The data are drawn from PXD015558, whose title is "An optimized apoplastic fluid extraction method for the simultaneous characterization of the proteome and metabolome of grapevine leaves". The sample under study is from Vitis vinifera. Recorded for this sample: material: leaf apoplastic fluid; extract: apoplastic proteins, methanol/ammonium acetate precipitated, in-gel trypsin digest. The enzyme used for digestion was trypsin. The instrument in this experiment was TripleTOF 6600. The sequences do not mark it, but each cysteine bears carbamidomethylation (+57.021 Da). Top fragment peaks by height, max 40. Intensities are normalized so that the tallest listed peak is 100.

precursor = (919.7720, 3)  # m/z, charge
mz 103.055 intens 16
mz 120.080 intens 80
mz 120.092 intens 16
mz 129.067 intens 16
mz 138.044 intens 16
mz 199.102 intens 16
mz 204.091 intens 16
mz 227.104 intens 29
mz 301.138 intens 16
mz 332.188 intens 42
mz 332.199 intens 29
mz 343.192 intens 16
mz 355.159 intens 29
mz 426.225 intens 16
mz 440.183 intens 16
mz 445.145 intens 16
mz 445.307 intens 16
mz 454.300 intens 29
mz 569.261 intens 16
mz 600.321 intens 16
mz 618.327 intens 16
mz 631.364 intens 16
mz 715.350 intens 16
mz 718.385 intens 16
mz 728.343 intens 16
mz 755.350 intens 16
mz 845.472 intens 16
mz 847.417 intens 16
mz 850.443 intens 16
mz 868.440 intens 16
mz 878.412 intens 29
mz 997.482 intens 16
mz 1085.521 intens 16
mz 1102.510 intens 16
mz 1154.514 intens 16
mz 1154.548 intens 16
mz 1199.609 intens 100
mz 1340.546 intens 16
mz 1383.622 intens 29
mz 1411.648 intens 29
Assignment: GQRPEFYFEEGAFPEQVDWIGQK, high, 90%
Modifications: none
Mass error: +2.6 ppm
Share of listed intensity explained: 62%
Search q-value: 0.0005
Source protein: NAD(P)-binding domain-containing protein (VitviT2T_012282, A0ABY9CDD6)
Residues: 168-190
Residues the ladder does not order: G1-F6, F8-E9, E10-G11, E15-Q16, V17-D18, W19-I20, G21-K23
Annotated peaks: 1199.609 -> y10+, 120.080 -> immonium F, 332.188 -> y3+, 227.104 -> int(PE), 355.159 -> int(PEQ), 878.412 -> b7+, 1383.622 -> a12+, 1411.648 -> b12+, 129.067 -> int(GA), 440.183 -> int(EFY), 569.261 -> b9-NH3++, 600.321 -> y10++, 631.364 -> y5+, 715.350 -> b6+, 845.472 -> y7+, 997.482 -> b17-H2O++, 1085.521 -> y9-NH3+, 1102.510 -> y9+, 1154.514 -> b9+, 1340.546 -> b11+